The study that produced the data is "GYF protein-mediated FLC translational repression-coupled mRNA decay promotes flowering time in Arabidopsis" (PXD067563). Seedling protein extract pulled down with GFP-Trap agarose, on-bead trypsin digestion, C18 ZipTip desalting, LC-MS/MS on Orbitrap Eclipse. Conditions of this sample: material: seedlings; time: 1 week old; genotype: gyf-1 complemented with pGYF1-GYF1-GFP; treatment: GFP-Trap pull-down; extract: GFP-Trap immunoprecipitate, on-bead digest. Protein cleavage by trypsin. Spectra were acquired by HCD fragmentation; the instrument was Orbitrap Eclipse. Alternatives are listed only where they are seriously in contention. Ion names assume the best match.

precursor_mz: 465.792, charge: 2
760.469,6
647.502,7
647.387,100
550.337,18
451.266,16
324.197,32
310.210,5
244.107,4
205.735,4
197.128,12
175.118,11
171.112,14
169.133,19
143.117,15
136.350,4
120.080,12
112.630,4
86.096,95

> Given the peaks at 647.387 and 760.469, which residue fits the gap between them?
Taking the difference yields 113.082, in agreement with leucine or isoleucine (L/I), residue mass 113.084.

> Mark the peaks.
175.118: y1
451.266: y3
550.337: y4
647.387: y5
324.197: y5++
760.469: y6
171.112: b2
143.117: a2
169.133: int PV-CO
197.128: int PV
310.210: int IPV
86.096: immonium L/I

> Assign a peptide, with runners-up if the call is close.
1) GLIPVIYR, 0.99

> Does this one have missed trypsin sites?
None were missed.